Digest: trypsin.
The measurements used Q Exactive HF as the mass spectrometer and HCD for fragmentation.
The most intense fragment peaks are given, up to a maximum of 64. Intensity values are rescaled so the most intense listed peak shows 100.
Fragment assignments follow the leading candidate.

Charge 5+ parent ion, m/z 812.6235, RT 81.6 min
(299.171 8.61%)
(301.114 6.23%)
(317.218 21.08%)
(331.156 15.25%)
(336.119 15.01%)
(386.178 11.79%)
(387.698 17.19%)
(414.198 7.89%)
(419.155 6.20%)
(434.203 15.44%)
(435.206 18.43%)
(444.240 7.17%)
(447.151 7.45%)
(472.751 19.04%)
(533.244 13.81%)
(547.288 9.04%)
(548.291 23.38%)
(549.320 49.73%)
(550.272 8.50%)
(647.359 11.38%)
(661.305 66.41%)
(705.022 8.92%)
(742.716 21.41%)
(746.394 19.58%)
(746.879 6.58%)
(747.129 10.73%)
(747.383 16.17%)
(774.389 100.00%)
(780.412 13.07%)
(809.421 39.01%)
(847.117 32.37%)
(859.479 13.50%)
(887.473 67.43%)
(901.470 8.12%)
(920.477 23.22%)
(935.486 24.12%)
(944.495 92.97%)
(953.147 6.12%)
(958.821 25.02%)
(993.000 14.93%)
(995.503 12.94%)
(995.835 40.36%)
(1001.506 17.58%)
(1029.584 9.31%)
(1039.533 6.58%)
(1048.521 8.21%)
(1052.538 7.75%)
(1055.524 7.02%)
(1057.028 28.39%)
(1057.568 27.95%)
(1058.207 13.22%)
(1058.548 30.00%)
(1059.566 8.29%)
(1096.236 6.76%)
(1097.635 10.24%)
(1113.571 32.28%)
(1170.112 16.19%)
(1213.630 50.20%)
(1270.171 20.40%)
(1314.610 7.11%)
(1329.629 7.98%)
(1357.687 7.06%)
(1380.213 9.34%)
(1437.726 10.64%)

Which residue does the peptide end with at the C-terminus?
Lysine, i.e. K.

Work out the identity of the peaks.
y3 at 317.218; y10 at 1097.635; y10^2 at 549.320; y17^2 at 935.486; y18^2 at 993.000; y19^2 at 1057.028; y19^3 at 705.022; y20^2 at 1113.571; y20^3 at 742.716; y21^2 at 1170.112; y21^3 at 780.412; y22^2 at 1213.630; y22^3 at 809.421; y23^2 at 1270.171; y23^3 at 847.117; y24^3 at 901.470; y25^2 at 1380.213; y25^3 at 920.477; y26^2 at 1437.726; y26^3 at 958.821; y27^3 at 1001.506; y29^3 at 1058.207; b3 at 386.178; b4 at 533.244; b5 at 661.305; b5^2 at 331.156; b6 at 774.389; b6^2 at 387.698; b7 at 887.473; b7^2 at 444.240; b8 at 944.495; b8^2 at 472.751; b12 at 1357.687; y19-NH3^2 at 1048.521; a6 at 746.394; a7 at 859.479; internal GIQ at 299.171; internal QDG at 301.114; internal DGY at 336.119; internal GIQD at 414.198; y29^3 M+1 at 1058.548

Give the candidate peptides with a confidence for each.
#1 RNDFQLIGIQDGYLSLLQDSGEVREDLRLPEGDLGK - almost certain